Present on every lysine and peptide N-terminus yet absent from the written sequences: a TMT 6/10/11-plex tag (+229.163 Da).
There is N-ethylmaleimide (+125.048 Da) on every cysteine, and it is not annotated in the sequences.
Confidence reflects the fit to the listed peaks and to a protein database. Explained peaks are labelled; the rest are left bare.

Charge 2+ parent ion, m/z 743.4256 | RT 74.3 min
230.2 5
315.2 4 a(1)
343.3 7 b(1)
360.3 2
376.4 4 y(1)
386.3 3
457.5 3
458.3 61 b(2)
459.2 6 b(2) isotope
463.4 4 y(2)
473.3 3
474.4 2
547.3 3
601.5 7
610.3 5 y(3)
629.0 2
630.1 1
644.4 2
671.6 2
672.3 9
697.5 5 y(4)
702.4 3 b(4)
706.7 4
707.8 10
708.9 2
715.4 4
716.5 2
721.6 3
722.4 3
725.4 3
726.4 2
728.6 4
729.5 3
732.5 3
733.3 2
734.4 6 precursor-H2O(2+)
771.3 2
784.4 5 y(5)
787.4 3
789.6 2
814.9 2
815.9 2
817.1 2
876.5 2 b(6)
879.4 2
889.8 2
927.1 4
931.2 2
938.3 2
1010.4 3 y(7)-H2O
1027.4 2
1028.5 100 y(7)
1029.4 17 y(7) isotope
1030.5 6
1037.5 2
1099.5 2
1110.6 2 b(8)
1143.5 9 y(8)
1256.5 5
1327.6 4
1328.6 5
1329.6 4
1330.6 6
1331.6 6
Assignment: LDPFSSFSK (0.99)
PTMs: only the fixed ones; Formula: C64[13C]8H110N12[15N]2O19; Monoisotopic mass: 1484.8281 Da; Error: +5.8 ppm; Matched intensity: 62%; Backbone bonds with an ion: 7 of 8; Neutral mass: 1484.837 Da; Residues the ladder does not order: P3-F4

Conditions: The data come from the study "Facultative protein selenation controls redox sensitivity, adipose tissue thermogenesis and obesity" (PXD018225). Sample: Mus musculus. Protease for the digest: trypsin. Instrument: LTQ Orbitrap Velos (fragmentation by CID). Expect fragment mass errors of up to 0.5 m/z.